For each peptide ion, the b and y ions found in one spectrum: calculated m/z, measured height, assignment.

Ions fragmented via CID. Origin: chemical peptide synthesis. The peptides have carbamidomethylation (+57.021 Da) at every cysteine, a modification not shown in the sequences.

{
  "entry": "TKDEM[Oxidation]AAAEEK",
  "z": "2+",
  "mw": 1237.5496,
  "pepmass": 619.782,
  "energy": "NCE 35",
  "mz": [230.150, 276.155, 345.177, 383.176, 405.198, 417.687, 474.219, 476.235, 482.208, 547.272, 569.258, 692.292, 763.329, 765.345, 834.366, 894.387, 963.409, 1009.414, 1092.451],
  "y": [22.58, 41.94, 9.68, 6.45, 12.90, 3.23, 19.36, 19.36, 6.45, 35.47, 16.13, 9.68, 35.47, 19.36, 12.90, 25.81, 41.94, 100.00, 16.13],
  "ann": ["b2", "y2", "b3", "y7^2", "y3", "b8^2", "b4", "y4", "b9^2", "y5", "y10^2", "b6", "b7", "y7", "b8", "y8", "b9", "y9", "b10"]
}

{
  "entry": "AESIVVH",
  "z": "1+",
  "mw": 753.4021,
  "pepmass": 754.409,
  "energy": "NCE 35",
  "mz": [255.145, 288.119, 354.214, 401.203, 467.298, 500.271, 554.330, 599.340, 683.372],
  "y": [64.01, 9.00, 41.99, 22.00, 18.99, 70.02, 100.00, 60.99, 4.00],
  "ann": ["y2", "b3", "y3", "b4", "y4", "b5", "y5", "b6", "y6"]
}

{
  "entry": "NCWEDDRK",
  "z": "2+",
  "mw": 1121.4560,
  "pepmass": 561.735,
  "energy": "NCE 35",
  "mz": [275.081, 303.214, 418.241, 424.698, 461.160, 488.683, 504.714, 533.268, 590.203, 662.310, 705.230, 820.257, 848.390, 976.358, 1008.420],
  "y": [34.01, 50.00, 37.01, 11.00, 24.00, 5.00, 62.99, 30.00, 9.00, 49.00, 13.00, 27.00, 100.00, 8.00, 1.00],
  "ann": ["b2", "y2", "y3", "y6^2", "b3", "b7^2", "y7^2", "y4", "b4", "y5", "b5", "b6", "y6", "b7", "y7"]
}